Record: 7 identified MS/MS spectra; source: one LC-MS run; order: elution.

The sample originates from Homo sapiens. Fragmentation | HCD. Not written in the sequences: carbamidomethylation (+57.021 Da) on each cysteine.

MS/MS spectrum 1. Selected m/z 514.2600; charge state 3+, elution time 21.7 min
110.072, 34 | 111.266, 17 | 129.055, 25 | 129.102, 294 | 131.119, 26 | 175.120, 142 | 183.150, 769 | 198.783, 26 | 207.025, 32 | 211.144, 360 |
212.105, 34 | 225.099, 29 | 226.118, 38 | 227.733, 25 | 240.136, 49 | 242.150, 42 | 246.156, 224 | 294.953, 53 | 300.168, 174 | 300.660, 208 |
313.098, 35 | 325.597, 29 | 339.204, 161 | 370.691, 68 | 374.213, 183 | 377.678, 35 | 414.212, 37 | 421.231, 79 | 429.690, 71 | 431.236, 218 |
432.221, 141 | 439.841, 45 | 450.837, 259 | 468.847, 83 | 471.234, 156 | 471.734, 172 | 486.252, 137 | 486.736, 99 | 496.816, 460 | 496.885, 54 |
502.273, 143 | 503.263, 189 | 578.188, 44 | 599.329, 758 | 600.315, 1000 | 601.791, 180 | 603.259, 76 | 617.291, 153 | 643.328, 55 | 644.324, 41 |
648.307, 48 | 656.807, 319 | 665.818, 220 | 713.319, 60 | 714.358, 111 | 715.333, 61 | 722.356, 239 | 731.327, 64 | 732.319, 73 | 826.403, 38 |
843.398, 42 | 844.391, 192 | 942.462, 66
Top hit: PLQTEKEDPAGQ[Deamidated]AR, probability 0.95; alternatively PLQ[Deamidated]TEKEDPAGQAR, probability 0.05
PTMs: deamidation on Q12; Order taken from the database: T4-E5, G11-Q12
Interpreted peaks (first sequence): 175.120 -> y1, 183.150 -> a2, 211.144 -> b2, 226.118 -> internal PAG, 242.150 -> internal LQ, 246.156 -> y2, 300.660 -> y6++, 339.204 -> b3, 414.212 -> y4-H2O, 432.221 -> y4, 471.234 -> b8++, 471.734 -> b8++ M+1, 486.736 -> y9++, 503.263 -> y5, 600.315 -> y6, 601.791 -> y11++, 648.307 -> b12++, 656.807 -> y12-H2O++, 665.818 -> y12++, 715.333 -> y7, 722.356 -> y13++, 844.391 -> y8

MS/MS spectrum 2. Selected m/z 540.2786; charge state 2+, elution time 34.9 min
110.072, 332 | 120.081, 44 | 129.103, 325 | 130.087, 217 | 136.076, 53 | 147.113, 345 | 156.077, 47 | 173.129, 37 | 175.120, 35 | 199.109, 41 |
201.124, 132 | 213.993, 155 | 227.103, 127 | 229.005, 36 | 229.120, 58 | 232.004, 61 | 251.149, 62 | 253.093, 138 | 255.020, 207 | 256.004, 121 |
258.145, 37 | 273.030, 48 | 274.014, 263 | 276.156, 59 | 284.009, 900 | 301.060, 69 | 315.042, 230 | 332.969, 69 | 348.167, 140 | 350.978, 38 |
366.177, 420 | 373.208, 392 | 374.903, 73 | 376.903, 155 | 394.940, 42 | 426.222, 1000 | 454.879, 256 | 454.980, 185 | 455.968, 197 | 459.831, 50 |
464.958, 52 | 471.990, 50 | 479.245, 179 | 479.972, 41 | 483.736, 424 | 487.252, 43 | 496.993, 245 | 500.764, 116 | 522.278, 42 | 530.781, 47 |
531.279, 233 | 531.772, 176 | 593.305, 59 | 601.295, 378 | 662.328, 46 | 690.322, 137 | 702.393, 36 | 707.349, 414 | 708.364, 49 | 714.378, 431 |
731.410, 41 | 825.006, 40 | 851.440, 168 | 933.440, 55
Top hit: LDHLNNPEK, probability 0.99
PTMs: none; Order taken from the database: none
Interpreted peaks: 110.072 -> H immonium, 129.103 -> y1-H2O, 130.087 -> y1-NH3, 147.113 -> y1, 199.109 -> internal PE-CO, 201.124 -> a2, 227.103 -> internal PE, 229.120 -> b2, 251.149 -> internal HL, 253.093 -> internal DH, 258.145 -> y2-H2O, 276.156 -> y2, 348.167 -> b3-H2O, 366.177 -> b3, 373.208 -> y3, 426.222 -> y7++, 483.736 -> y8++, 487.252 -> y4, 593.305 -> b5, 601.295 -> y5, 690.322 -> b6-NH3, 707.349 -> b6, 714.378 -> y6, 851.440 -> y7, 933.440 -> b8

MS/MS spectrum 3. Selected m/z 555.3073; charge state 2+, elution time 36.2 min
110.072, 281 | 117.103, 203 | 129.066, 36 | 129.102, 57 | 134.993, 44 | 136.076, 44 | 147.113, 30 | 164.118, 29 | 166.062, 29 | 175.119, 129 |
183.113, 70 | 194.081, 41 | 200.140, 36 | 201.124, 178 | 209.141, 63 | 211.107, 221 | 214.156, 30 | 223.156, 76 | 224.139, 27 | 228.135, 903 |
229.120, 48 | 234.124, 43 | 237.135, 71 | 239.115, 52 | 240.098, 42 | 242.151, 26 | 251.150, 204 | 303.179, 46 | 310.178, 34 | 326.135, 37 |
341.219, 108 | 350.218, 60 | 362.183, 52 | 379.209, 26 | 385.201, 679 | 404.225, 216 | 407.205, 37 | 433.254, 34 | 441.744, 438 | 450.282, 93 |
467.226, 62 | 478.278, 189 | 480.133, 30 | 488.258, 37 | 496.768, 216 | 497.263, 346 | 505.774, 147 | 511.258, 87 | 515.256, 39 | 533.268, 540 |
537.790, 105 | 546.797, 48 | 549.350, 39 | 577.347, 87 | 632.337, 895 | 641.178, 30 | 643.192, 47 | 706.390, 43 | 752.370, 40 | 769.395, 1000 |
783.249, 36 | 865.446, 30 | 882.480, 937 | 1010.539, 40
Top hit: VQLHVETQR, probability 0.99
PTMs: none; Order taken from the database: none
Interpreted peaks: 110.072 -> H immonium, 175.119 -> y1, 200.140 -> a2, 201.124 -> internal VE-CO, 209.141 -> internal HV-CO, 211.107 -> b2-NH3, 214.156 -> internal QL-CO, 223.156 -> internal LH-CO, 228.135 -> b2, 229.120 -> internal VE, 237.135 -> internal HV, 242.151 -> internal QL, 251.150 -> internal LH, 303.179 -> y2, 341.219 -> b3, 350.218 -> internal LHV, 379.209 -> internal QLH, 385.201 -> y6++, 404.225 -> y3, 441.744 -> y7++, 450.282 -> a4, 467.226 -> internal HVET, 478.278 -> b4, 496.768 -> y8-H2O++, 497.263 -> y8-NH3++, 505.774 -> y8++, 515.256 -> y4-H2O, 533.268 -> y4, 546.797 -> prec-NH3++, 549.350 -> a5, 577.347 -> b5, 632.337 -> y5, 706.390 -> b6, 752.370 -> y6-NH3, 769.395 -> y6, 865.446 -> y7-NH3, 882.480 -> y7, 1010.539 -> y8

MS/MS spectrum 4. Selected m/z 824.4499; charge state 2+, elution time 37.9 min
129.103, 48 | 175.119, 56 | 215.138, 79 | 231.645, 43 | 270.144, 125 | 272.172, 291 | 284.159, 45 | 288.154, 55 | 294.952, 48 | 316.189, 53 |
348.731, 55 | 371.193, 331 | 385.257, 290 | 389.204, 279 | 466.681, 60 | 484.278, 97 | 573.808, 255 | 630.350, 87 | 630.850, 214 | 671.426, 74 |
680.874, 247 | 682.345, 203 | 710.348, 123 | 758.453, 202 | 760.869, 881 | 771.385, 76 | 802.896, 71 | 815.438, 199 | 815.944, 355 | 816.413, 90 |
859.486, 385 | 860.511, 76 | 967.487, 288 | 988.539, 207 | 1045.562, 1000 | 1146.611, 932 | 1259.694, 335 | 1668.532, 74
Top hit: SSLTLTGETSSAKLPR, probability 0.99
PTMs: none; Order taken from the database: S1-L3, E8-T9, S11-K13
Interpreted peaks: 175.119 -> y1, 215.138 -> internal LT, 270.144 -> b3-H2O, 272.172 -> y2, 288.154 -> b3, 316.189 -> internal TLT, 371.193 -> b4-H2O, 385.257 -> y3, 389.204 -> b4, 484.278 -> b5-H2O, 573.808 -> y11++, 630.350 -> y12++, 671.426 -> y6, 680.874 -> y13++, 758.453 -> y7, 771.385 -> b8-H2O, 815.438 -> prec-H2O++, 815.944 -> prec-NH3++, 988.539 -> y9, 1045.562 -> y10, 1146.611 -> y11, 1259.694 -> y12

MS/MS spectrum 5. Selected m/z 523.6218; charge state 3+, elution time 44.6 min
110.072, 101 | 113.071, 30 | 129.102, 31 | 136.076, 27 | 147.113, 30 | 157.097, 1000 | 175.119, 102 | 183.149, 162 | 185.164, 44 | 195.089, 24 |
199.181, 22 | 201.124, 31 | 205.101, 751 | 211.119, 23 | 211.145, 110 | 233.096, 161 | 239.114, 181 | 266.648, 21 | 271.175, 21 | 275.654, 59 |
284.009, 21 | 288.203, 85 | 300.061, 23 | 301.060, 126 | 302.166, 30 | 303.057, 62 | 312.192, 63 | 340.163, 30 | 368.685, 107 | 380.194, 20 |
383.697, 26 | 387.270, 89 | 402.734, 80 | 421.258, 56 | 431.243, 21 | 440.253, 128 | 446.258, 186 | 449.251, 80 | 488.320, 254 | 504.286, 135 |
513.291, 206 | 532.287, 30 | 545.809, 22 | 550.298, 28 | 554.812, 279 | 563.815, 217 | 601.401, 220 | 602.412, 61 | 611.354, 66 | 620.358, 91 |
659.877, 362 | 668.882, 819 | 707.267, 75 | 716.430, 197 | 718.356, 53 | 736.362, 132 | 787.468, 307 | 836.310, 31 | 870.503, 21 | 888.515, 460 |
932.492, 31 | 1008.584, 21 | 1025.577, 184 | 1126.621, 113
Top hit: TMPLTHTADITVLR, probability 0.99
PTMs: none; Order taken from the database: T1-M2
Interpreted peaks: 110.072 -> H immonium, 175.119 -> y1, 183.149 -> internal PL-CO, 201.124 -> internal TV, 205.101 -> a2, 211.119 -> internal TH-CO, 211.145 -> internal PL, 233.096 -> b2, 239.114 -> internal TH, 271.175 -> y2-NH3, 288.203 -> y2, 312.192 -> internal PLT, 340.163 -> internal THT, 387.270 -> y3, 446.258 -> y12+++, 449.251 -> internal PLTH, 488.320 -> y4, 504.286 -> y9-H2O++, 513.291 -> y9++, 550.298 -> internal PLTHT, 554.812 -> y10-H2O++, 563.815 -> y10++, 601.401 -> y5, 611.354 -> y11-H2O++, 620.358 -> y11++, 659.877 -> y12-H2O++, 668.882 -> y12++, 716.430 -> y6, 787.468 -> y7, 870.503 -> y8-H2O, 888.515 -> y8, 1025.577 -> y9, 1126.621 -> y10

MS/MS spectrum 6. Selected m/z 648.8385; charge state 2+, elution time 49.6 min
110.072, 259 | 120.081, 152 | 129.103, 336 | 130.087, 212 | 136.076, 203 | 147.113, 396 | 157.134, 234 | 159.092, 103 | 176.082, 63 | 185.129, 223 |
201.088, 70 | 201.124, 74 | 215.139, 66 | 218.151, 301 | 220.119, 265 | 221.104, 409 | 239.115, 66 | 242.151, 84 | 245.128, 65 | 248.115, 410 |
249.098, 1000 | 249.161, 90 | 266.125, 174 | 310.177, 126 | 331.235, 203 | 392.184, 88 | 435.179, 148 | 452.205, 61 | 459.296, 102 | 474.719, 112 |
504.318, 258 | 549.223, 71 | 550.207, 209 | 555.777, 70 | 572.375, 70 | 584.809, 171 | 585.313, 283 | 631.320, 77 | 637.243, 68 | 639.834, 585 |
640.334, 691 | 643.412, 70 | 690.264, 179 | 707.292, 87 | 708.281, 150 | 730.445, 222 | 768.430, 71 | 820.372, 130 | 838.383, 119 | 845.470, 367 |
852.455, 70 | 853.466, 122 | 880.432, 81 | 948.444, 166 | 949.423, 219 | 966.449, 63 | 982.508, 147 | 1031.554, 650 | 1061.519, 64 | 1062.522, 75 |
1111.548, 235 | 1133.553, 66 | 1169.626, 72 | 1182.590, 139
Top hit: QHWDSALQLAK, probability 0.99
PTMs: none; Order taken from the database: none
Interpreted peaks: 110.072 -> H immonium, 129.103 -> y1-H2O, 130.087 -> y1-NH3, 147.113 -> y1, 157.134 -> internal AL-CO, 159.092 -> W immonium, 185.129 -> internal AL, 201.124 -> y2-NH3, 218.151 -> y2, 242.151 -> internal LQ, 248.115 -> b2-H2O, 249.098 -> b2-NH3, 266.125 -> b2, 331.235 -> y3, 435.179 -> b3-NH3, 452.205 -> b3, 459.296 -> y4, 474.719 -> b8-H2O++, 549.223 -> b4-H2O, 550.207 -> b4-NH3, 572.375 -> y5, 584.809 -> y10++, 637.243 -> b5-NH3, 639.834 -> prec-H2O++, 640.334 -> prec-NH3++, 643.412 -> y6, 707.292 -> b6-H2O, 708.281 -> b6-NH3, 730.445 -> y7, 820.372 -> b7-H2O, 838.383 -> b7, 845.470 -> y8, 948.444 -> b8-H2O, 949.423 -> b8-NH3, 966.449 -> b8, 1031.554 -> y9, 1061.519 -> b9-H2O, 1062.522 -> b9-H2O M+1, 1133.553 -> b10-NH3

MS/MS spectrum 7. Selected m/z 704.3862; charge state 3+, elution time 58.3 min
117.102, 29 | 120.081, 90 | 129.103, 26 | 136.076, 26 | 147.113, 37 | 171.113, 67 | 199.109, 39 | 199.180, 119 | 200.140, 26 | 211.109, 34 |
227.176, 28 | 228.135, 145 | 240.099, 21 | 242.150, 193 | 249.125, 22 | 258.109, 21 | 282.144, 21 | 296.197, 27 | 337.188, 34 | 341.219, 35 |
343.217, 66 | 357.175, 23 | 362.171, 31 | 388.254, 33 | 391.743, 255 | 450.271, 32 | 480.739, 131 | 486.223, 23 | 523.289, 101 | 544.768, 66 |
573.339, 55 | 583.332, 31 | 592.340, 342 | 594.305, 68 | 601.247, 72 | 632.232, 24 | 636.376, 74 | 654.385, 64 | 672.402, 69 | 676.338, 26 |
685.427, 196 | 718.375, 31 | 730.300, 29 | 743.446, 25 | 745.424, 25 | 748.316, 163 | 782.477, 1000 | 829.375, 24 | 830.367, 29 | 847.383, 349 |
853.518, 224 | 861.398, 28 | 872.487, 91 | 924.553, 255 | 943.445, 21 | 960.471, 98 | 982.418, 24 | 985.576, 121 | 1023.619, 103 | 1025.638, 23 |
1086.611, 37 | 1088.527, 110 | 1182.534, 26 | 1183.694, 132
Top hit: VQEEDFVLQVAAPPSIQIK, probability 0.99
PTMs: none; Order taken from the database: V1-Q2, P14-I16, Q17-I18
Interpreted peaks: 120.081 -> F immonium, 129.103 -> y1-H2O, 147.113 -> y1, 171.113 -> internal VA, 200.140 -> a2, 211.109 -> b2-NH3, 228.135 -> b2, 240.099 -> internal QE-H2O, 242.150 -> internal LQ, 258.109 -> internal QE, 282.144 -> internal PPS, 337.188 -> internal AAPP, 341.219 -> internal VLQ, 343.217 -> y6++, 357.175 -> b3, 362.171 -> internal DFV, 388.254 -> y3, 391.743 -> y7++, 486.223 -> b4, 523.289 -> internal PPSIQ, 601.247 -> b5, 636.376 -> internal PPSIQI, 685.427 -> y6, 730.300 -> b6-H2O, 748.316 -> b6, 782.477 -> y7, 829.375 -> b7-H2O, 830.367 -> b7-NH3, 847.383 -> b7, 853.518 -> y8, 924.553 -> y9, 943.445 -> b8-NH3, 960.471 -> b8, 1023.619 -> y10, 1088.527 -> b9